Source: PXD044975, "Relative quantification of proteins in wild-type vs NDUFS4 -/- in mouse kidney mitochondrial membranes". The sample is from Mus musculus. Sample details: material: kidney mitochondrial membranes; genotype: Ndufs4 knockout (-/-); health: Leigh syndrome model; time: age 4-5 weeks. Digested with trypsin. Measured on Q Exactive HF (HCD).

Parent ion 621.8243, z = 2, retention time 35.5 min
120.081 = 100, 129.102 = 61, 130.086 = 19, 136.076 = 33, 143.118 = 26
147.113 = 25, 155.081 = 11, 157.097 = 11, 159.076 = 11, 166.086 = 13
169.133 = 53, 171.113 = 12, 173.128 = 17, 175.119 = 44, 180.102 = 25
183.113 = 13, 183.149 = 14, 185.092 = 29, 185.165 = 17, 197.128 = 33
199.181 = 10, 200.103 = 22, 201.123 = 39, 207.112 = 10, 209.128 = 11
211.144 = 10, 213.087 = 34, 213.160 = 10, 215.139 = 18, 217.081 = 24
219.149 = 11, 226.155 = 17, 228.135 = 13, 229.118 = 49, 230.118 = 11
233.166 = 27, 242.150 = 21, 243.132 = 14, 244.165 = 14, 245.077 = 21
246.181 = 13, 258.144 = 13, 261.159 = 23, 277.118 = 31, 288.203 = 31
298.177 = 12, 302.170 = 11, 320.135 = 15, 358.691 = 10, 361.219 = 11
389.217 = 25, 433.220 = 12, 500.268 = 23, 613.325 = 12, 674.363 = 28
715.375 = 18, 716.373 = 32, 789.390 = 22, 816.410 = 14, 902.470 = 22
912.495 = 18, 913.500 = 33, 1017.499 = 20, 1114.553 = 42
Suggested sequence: KPDIDAWELR
Confidence in the match: probable, 90%
Modified residues: none
Calculated mass: 1241.6404 Da
Share of listed intensity explained: 16%
Backbone bonds with an ion: 7 of 9
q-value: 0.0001
Source protein: Cytochrome c oxidase subunit 5A, mitochondrial (Cox5a, P12787)
Position in protein: 58-67
Species: Mus musculus
Measured neutral mass: 1241.634 Da
Order taken from the database: A6-E8
Peak annotations: y1 at 175.119, y2 at 288.203, y5 at 674.363, y6 at 789.390, y7 at 902.470, y8 at 1017.499, y9 at 1114.553, b2 at 226.155, b2-NH3 at 209.128